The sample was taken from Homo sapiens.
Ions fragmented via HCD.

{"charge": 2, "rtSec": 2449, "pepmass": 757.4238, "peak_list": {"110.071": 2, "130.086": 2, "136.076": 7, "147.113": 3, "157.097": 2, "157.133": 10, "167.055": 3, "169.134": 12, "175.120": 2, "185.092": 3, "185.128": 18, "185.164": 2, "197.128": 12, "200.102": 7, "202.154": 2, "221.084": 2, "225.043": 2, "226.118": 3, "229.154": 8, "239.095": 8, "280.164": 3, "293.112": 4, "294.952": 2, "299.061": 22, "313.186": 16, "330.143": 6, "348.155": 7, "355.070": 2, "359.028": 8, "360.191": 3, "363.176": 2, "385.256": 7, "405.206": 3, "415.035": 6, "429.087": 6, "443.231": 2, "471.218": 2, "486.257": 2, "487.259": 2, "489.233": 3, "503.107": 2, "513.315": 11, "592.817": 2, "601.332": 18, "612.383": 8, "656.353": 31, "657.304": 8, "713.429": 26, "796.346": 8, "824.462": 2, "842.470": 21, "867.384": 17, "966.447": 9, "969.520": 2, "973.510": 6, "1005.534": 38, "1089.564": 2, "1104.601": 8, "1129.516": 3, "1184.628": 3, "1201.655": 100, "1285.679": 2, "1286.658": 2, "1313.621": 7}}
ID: LAQPVYETVQRPL
Confidence: 99%
Elemental formula: C69H112N18O20 | Intensity explained: 68% | Bonds covered: 10 of 12 | Order not shown by the fragments: L1-A2, P12-L13
Peak assignments: 136.076: Imm-Y; 157.133: a2; 169.134: int PV-CO; 185.128: b2; 197.128: int PV; 200.102: int AQ; 226.118: int QP; 229.154: y2; 293.112: int YE; 313.186: b3; 360.191: int PVY; 385.256: y3; 489.233: int PVYE; 513.315: y4; 592.817: y10-NH3++; 601.332: y10++; 612.383: y5; 656.353: y11-H2O++; 713.429: y6; 824.462: y7-H2O; 842.470: y7; 1005.534: y8; 1104.601: y9; 1184.628: y10-NH3; 1201.655: y10; 1285.679: b11